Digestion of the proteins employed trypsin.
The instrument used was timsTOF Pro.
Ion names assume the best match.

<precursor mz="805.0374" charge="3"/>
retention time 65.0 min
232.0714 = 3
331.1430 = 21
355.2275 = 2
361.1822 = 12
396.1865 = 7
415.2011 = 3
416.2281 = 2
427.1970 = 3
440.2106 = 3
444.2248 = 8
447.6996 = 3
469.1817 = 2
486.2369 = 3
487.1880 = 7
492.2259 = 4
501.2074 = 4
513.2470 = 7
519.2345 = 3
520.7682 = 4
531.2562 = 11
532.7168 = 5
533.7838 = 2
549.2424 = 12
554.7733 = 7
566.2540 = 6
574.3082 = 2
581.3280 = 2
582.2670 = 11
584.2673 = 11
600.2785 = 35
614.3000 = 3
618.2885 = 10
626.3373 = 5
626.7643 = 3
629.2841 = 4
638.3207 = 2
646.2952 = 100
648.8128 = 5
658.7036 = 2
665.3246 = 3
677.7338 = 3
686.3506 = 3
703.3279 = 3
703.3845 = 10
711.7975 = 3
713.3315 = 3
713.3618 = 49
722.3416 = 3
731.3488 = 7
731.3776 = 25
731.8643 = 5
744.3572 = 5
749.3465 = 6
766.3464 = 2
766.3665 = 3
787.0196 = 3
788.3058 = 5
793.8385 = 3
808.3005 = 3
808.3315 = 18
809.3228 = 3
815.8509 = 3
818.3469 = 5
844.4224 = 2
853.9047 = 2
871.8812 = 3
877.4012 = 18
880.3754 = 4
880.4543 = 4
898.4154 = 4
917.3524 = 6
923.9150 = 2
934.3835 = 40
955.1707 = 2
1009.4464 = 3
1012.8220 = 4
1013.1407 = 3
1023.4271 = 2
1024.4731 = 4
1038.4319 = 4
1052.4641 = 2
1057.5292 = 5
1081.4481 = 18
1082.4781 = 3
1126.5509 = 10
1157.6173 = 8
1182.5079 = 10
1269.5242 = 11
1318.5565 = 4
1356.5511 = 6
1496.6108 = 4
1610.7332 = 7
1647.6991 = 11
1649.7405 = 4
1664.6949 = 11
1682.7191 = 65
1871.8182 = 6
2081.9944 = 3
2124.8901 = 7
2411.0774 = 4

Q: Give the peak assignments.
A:
mz,ion
232.07,b2
331.14,b3
361.18,y3
416.23,a4
444.22,b4
492.23,y4
513.25,b5-H2O
531.26,b5
532.72,y9-NH3++
549.24,y5
600.28,b6-H2O
618.29,b6
626.76,y11-NH3++
646.30,y6
713.36,b7-H2O
731.38,b7
788.31,y7-H2O
898.42,y17++
917.35,y8-NH3
934.38,y8
1057.53,b11
1081.45,y9
1126.55,b12-H2O
1182.51,y10
1269.52,y11
1356.55,y12
1496.61,y14-H2O
1664.69,y16-H2O
1682.72,y16

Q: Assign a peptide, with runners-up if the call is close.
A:
#1 C(+57.02)AVISSIPAGTSSTFQC(+57.02)PGMEGR	high

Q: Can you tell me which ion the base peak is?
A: m/z 646.2952 is y6: the last 6 residues (PGMEGR), charge 1+.

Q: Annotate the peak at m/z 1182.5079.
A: m/z 1182.5079 is labelled y10, which refers to the last 10 residues (TFQCPGMEGR), charge 1+.

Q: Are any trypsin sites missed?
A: Missed cleavages: none.